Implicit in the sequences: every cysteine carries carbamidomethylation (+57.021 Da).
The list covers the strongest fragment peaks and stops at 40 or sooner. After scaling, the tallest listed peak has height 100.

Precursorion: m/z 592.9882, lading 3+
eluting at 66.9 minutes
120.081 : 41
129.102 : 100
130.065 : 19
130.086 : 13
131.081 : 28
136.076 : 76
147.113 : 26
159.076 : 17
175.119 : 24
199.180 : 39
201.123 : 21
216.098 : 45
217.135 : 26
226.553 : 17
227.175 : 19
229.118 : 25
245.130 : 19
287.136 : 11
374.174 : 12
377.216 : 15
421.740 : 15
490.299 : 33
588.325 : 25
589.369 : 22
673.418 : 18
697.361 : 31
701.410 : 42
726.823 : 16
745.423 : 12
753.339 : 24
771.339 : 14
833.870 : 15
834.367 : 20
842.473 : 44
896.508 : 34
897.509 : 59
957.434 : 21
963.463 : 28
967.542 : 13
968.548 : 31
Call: RNFGLLIGDTTAEEIK (confidence 0.90)
Modifications: none
Monoisotopic mass: 1775.9418 Da
Mass error: +0.6 ppm
Measured neutral mass: 1775.943 Da
Identified fragments:
147.113: y1+
963.463: y9+
588.325: b5+
701.410: b6+
129.102: y1-H2O+
130.086: y1-NH3+
229.118: b4-H2O++
968.548: b9-H2O+
673.418: a6+
120.081: F immonium

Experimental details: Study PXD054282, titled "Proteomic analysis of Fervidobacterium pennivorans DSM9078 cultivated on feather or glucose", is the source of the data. The sample analysed here came from Fervidobacterium pennivorans DSM 9078. The study asks which enzymes the thermophilic anaerobe Fervidobacterium pennivorans DSM 9078 uses to degrade chicken feather keratin. Cells were grown with feather or glucose as the sole carbon source, and both the cellular proteome and the exoproteome were analysed by label-free shotgun proteomics. Digestion: trypsin. Acquisition was done on Orbitrap Exploris 480.